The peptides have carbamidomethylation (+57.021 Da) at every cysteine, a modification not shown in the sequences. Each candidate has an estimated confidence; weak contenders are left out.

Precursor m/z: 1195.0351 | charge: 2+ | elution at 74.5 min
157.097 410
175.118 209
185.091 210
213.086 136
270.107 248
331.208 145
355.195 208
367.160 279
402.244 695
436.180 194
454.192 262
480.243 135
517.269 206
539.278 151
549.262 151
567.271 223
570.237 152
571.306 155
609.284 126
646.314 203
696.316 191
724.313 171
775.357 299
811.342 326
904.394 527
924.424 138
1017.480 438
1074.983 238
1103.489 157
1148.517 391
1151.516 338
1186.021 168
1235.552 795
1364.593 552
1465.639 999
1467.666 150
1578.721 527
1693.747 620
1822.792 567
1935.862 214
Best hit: SPGPDIEDLTESMIEEEDAGVR - 99%
PTMs: none
Molecular formula: C98H157N25O42S
Calculated monoisotopic mass: 2388.0639 Da
Mass error: -3.4 ppm
Intensity explained: 94%
Cleavages seen: 18 of 21
Precursor neutral mass: 2388.056 Da
Peptide ends: one end was not made by the enzyme
Marked peaks:
mz,ion
157.10,a2
175.12,y1
185.09,b2
213.09,int PD
270.11,int GPD
331.21,y3
367.16,int PGPD
402.24,y4
436.18,b5-H2O
454.19,b5
480.24,int PGPDI
517.27,y5
539.28,a6
549.26,b6-H2O
567.27,b6
570.24,int PDIED
609.28,int PGPDIE
646.31,y6
696.32,b7
724.31,y13-H2O(2+)
775.36,y7
811.34,b8
904.39,y8
924.42,b9
1017.48,y9
1148.52,y10
1151.52,y21(2+)
1186.02,p-H2O(2+)
1235.55,y11
1364.59,y12
1465.64,y13
1467.67,b14-H2O
1578.72,y14
1693.75,y15
1822.79,y16
1935.86,y17

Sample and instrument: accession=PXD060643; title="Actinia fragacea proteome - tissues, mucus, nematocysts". The sample analysed here came from Actinia fragacea. Digested with trypsin. The peptides were measured on Q Exactive HF.